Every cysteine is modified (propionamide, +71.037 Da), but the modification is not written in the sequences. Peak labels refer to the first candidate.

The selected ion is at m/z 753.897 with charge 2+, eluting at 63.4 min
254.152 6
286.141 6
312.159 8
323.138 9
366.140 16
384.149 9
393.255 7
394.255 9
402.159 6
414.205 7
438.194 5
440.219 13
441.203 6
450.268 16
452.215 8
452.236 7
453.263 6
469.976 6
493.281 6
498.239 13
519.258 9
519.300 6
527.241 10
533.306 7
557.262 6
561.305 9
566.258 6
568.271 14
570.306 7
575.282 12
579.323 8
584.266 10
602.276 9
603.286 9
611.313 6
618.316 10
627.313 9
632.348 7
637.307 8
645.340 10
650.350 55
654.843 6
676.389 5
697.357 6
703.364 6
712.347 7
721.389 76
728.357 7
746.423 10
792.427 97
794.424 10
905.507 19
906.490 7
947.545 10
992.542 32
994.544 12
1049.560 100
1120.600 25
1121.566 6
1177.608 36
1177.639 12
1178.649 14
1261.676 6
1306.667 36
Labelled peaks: 1049.560 = y11; 792.427 = y8; 721.389 = y7; 650.350 = y6; 1177.608 = y13; 1306.667 = y14; 992.542 = y10; 1120.600 = y12; 905.507 = y9; 450.268 = y4; 440.219 = b5-H2O; 584.266 = b7-H2O; 561.305 = y5-H2O; 602.276 = b7; 579.323 = y5; 312.159 = b3-H2O; 393.255 = y3; 632.348 = y6-H2O; 703.364 = y15^2; 697.357 = b8-H2O; 286.141 = int VEG; 453.263 = y9^2
Candidates, best first:
* TVEGAGSIAAAT[Formyl]GFVK | 90%
Chemical formula: C66H107N17O23 | Monoisotopic mass: 1505.7726 Da | Bonds covered: 13 of 15 | Protein match: Alpha-synuclein (SNCA, P37840) | Location: 81-96 | Species: Homo sapiens | Neutral mass: 1505.779 Da

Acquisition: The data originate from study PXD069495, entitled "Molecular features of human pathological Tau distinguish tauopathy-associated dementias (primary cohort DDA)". Taxonomy: Homo sapiens. Digestion enzyme: trypsin. For these measurements the instrument was timsTOF Pro.